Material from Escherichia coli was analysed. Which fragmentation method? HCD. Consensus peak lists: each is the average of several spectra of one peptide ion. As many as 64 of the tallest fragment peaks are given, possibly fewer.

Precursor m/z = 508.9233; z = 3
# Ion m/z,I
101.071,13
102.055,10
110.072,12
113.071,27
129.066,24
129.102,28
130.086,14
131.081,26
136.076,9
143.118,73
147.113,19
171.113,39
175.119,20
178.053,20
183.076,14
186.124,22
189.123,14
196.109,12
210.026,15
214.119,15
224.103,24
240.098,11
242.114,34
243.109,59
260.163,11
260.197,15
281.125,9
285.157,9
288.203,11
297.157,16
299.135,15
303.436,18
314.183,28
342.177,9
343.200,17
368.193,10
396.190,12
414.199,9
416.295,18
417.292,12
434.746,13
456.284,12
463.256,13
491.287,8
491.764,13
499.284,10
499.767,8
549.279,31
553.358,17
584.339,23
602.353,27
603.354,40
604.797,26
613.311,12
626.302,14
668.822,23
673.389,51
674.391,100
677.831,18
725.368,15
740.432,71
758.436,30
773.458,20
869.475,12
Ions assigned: a2 at 143.118 | b2 at 171.113 | y9(2+) at 549.279 | y10-NH3(2+) at 604.797 | y11-H2O(2+) at 668.822 | y1 at 175.119 | y11(2+) at 677.831 | y3 at 416.295 | y4 at 553.358 | y7(2+) at 463.256 | Imm-Q at 101.071 | Imm-H at 110.072 | y10(2+) at 613.311 | y2 at 288.203 | Imm-E at 102.055 | int VEQG at 414.199
Proposed sequence: AVEQGDDAWHKLR (very high, 99%)
Molecular formula: C66H101N21O21; Intensity explained: 25%; Bonds covered: 8 of 12